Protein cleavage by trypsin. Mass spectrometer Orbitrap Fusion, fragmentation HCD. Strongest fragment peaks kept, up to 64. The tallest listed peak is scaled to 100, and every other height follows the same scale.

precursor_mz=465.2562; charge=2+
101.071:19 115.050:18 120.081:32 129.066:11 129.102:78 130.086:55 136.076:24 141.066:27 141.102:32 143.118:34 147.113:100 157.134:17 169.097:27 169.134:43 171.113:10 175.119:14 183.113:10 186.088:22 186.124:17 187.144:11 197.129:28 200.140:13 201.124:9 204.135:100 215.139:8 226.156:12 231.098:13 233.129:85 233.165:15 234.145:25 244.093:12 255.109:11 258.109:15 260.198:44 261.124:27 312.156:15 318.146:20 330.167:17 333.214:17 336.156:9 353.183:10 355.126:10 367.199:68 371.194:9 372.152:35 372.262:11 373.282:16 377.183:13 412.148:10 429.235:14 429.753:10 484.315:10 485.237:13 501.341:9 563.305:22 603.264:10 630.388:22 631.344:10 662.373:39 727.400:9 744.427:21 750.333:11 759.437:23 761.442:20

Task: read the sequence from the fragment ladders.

A neutral mass of 928.498 Da follows from the precursor at m/z 465.2562 with charge 2+.

y series | from C-terminus | start H2O + H+ (19.018):
y1 147.113: +128.095 = K
y2 260.198: +113.085 = L/I
y3 373.282: +113.084 = L/I
y4 501.341: +128.059 = Q
y5 630.388: +129.047 = E
y6 744.427: +114.039 = N
Subtracting the last y ion from MH+: 185.08 = a mass that would fit A + N, or G + Q

b series from the N-terminal end, starting value H+ (1.007):
b(n) 115.050: +114.043 = tentatively N, or G + G
b(n) 186.088: +71.038 = A

Result: <gap 114.043>ANEQLLK, incomplete where a mass is shown. Mass does not tell L from I, so L stands for either.

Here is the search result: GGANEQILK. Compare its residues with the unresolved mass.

Gap 114.043 -> GG (114.043)
The peptide's calculated mass is 928.498 Da.

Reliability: confident, 99%
Marked peaks:
147.113 y1
129.102 y1-H2O
130.086 y1-NH3
260.198 y2
372.152 internal NEQ
630.388 y5
186.088 b3
744.427 y6
101.071 Imm-Q
115.050 b2
373.282 y3
485.237 internal NEQI
484.315 y4-NH3
412.148 b5-NH3
353.183 internal EQI-H2O
501.341 y4
727.400 y6-NH3
371.194 internal EQI
Looks chimeric with: APVVTEVSK [z=2] - b2 169.097, y2 234.145, y3 333.214, y5 563.305, y6 662.373, y7 761.442